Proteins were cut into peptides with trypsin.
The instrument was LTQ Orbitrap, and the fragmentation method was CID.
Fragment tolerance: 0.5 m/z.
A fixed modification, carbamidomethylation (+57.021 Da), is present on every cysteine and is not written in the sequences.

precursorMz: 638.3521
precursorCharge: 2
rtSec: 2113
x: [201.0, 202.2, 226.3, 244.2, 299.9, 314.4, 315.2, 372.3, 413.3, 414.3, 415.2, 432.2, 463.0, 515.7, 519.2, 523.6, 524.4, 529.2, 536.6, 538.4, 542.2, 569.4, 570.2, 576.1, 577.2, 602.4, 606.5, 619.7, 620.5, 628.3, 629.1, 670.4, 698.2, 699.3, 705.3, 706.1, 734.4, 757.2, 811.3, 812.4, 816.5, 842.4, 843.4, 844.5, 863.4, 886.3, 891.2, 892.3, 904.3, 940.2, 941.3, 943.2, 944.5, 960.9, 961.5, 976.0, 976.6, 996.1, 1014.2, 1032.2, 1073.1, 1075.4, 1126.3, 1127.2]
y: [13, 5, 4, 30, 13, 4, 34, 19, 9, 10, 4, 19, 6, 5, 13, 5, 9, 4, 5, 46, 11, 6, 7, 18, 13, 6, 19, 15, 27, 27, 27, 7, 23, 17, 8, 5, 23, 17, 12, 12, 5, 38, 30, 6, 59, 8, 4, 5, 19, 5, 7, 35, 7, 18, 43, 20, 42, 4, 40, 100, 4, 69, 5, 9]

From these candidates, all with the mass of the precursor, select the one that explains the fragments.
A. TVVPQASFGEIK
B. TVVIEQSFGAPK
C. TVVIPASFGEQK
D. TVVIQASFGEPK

Chosen: B (TVVIEQSFGAPK). Looking at matched b and y ions, we get 5 for A, 20 for B, 8 for C and 12 for D.

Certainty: confident, 99%
Identified fragments: 1075.4 [y10+], 863.4 [y8+], 538.4 [y10++], 961.5 [b9+], 976.6 [y9+], 315.2 [y3+], 244.2 [y2+], 734.4 [y7+], 904.3 [b8+], 432.2 [y8++], 606.5 [y6+], 372.3 [y4+], 757.2 [b7+], 519.2 [y5+], 201.0 [b2+], 542.2 [b5+], 524.4 [b5-H2O+], 413.3 [b4+], 886.3 [b8-H2O+], 670.4 [b6+], 226.3 [y2-H2O+]